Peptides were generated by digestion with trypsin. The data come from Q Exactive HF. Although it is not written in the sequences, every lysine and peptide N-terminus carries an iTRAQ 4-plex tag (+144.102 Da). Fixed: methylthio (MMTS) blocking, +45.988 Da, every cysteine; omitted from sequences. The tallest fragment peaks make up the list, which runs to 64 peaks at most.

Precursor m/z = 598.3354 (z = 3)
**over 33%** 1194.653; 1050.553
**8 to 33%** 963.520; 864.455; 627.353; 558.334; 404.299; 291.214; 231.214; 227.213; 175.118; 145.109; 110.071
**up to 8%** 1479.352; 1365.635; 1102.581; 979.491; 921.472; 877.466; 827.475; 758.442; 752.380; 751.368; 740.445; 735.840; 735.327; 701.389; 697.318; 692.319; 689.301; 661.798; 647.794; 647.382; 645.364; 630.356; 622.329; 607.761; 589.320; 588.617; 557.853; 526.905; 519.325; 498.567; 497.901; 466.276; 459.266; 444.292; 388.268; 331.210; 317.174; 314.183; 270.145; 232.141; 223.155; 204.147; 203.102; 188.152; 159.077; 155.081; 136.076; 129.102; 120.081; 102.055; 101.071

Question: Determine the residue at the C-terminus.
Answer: K, that is, lysine.

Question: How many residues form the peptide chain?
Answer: Its length is 14 residues.

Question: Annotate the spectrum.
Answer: 101.071 (imm. Q), 102.055 (imm. E), 145.109 (cleaved tag), 291.214 (y1), 404.299 (y2), 459.266 (b3), 519.325 (y3), 558.334 (b4), 627.353 (b5-H2O), 630.356 (y4-NH3), 645.364 (b5), 647.382 (y4), 740.445 (b6-H2O), 758.442 (b6), 827.475 (b7-H2O), 877.466 (y6)

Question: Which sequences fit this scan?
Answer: VTNVSLSATEQDIK - 0.99
Likely also present: SVYQELGVR (2+), giving 175.118 (y1), 331.210 (b2), 444.292 (y4), 622.329 (b4), 701.389 (y6), 751.368 (b5), 864.455 (b6), 921.472 (b7), 963.520 (y8)